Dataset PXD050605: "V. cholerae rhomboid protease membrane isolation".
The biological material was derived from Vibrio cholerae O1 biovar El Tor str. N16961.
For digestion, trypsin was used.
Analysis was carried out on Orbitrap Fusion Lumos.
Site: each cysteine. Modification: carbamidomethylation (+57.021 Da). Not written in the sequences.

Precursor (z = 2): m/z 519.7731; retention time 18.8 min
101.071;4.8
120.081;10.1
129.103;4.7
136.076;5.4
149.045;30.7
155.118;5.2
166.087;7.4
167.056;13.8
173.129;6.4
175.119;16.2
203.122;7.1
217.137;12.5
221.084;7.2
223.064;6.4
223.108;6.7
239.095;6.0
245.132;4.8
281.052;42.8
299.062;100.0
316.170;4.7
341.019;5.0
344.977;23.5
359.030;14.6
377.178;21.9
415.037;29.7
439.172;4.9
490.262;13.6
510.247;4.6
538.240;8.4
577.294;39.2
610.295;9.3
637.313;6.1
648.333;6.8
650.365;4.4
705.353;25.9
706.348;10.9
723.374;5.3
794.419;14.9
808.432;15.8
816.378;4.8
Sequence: VMSAFGGTIR
Probability: 0.80
Other contenders: MLAIANYSR, probability 0.10
The fragments do not clearly separate these candidates.
Observed mass: 1037.532 Da
Labelled peaks, assuming the first:
* 120.081 = imm(F)
* 175.119 = y1
* 203.122 = a2
* 650.365 = y6
* 808.432 = y8